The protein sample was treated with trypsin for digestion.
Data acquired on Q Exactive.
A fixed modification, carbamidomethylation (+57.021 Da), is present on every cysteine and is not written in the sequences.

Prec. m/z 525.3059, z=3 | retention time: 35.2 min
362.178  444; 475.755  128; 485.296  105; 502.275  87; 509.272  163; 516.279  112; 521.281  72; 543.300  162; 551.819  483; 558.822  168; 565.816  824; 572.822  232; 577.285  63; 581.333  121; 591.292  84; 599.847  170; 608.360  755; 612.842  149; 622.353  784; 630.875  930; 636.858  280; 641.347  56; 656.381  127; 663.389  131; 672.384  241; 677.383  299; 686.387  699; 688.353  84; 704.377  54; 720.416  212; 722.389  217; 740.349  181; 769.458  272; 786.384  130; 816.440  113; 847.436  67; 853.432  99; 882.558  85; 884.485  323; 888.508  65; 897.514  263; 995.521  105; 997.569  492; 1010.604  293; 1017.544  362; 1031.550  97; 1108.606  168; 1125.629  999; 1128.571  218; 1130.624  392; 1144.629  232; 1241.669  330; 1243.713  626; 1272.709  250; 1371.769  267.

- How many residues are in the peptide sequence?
  13 residues long.

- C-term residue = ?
  A, alanine.

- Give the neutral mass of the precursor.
  The m/z less the proton mass (1.00728), all multiplied by 3, is 1572.896 Da.

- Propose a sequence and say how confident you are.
  VFDIKREELLQLA
Match probability: 95%

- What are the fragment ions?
  362.178 b3
888.508 b7
1017.544 b8
509.272 b8++
1130.624 b9
565.816 b9++
1243.713 b10
622.353 b10++
1371.769 b11
686.387 b11++
677.383 b11-H2O++

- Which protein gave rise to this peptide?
  4-hydroxy-3-methylbut-2-enyl diphosphate reductase, chloroplastic (ISPH, Q94B35), residues 454 to 466; the same sequence is also encoded elsewhere (other genes: 1).

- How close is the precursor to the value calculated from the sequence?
  A theoretical m/z of 525.3031 puts the error at +5.3 ppm.

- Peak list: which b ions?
  b3, b7, b8, b9, b10 and b11.